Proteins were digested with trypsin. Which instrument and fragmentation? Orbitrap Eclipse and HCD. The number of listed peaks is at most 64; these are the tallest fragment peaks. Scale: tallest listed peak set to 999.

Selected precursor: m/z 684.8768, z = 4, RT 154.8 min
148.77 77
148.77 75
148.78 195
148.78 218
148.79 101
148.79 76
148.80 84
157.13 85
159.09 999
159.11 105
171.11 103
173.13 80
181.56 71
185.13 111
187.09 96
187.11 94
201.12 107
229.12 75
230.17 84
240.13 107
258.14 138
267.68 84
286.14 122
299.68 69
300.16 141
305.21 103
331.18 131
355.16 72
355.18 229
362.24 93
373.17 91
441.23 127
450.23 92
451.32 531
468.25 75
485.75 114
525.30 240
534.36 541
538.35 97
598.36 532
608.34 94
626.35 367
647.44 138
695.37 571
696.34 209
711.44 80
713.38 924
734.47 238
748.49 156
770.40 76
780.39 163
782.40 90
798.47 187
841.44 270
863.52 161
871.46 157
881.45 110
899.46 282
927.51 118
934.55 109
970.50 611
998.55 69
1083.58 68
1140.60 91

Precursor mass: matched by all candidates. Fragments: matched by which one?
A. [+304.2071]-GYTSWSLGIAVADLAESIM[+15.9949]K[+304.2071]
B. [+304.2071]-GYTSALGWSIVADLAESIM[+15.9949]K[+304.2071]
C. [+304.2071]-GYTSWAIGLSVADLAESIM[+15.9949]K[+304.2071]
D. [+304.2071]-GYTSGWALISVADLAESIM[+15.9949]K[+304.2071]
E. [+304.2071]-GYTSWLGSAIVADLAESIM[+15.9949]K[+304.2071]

C. A count of matched b and y ions gives 12 for A, 12 for B, 15 for C, 13 for D and 12 for E.

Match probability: 99%
Identified fragments: 451.32 is y1+ | 598.36 is y2+ | 299.68 is y2++ | 711.44 is y3+ | 798.47 is y4+ | 927.51 is y5+ | 998.55 is y6+ | 362.24 is b1+ | 525.30 is b2+ | 626.35 is b3+ | 713.38 is b4+ | 899.46 is b5+ | 970.50 is b6+ | 1083.58 is b7+ | 1140.60 is b8+ | 534.36 is y2-CH4SO+ | 267.68 is y2-CH4SO++ | 647.44 is y3-CH4SO+ | 734.47 is y4-CH4SO+ | 863.52 is y5-CH4SO+ | 934.55 is y6-CH4SO+ | 608.34 is b3-H2O+ | 695.37 is b4-H2O+ | 881.45 is b5-H2O+ | 871.46 is a5+ | 157.13 is int AI-CO | 159.11 is int SV-CO | 171.11 is int IG | 173.13 is int LS-CO | 185.13 is int AI | 187.11 is int SV | 201.12 is int LS | 229.12 is int DL | 240.13 is int GLS-H2O | 258.14 is int GLS | 286.14 is int VAD | 300.16 is int ADL | 373.17 is int SVAD | 159.09 is imm. W | 305.21 is intact tag